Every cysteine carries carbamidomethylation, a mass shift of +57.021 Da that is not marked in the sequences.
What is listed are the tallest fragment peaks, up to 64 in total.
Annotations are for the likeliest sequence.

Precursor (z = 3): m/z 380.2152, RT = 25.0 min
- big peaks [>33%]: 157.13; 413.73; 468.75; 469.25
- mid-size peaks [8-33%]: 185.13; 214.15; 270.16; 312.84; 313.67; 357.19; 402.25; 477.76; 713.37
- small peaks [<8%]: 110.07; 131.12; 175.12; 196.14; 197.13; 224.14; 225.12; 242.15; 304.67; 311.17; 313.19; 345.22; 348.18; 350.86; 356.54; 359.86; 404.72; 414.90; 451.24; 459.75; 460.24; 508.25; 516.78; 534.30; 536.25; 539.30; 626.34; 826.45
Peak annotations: y1 = 175.12; y3 = 345.22; y4 = 402.25; y5 = 539.30; y5²⁺ = 270.16; y6 = 626.34; y6²⁺ = 313.67; y7 = 713.37; y7²⁺ = 357.19; y8 = 826.45; y8²⁺ = 413.73; y9²⁺ = 477.76; y10²⁺ = 534.30; y10³⁺ = 356.54; b2 = 185.13; b3 = 313.19; y6-H2O²⁺ = 304.67; y7-H2O²⁺ = 348.18; y8-H2O²⁺ = 404.72; y9-H2O²⁺ = 468.75; y9-NH3²⁺ = 469.25; a2 = 157.13; internal-LQ-CO = 214.15; internal-LQ = 242.15; immonium H = 110.07
Best hit: ALQLSSHGGLR (confidence 99%)
Molecular formula: C48H83N17O15; Intensity explained: 90%

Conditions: Peptides were fragmented with HCD. The sample consists of synthetic peptides.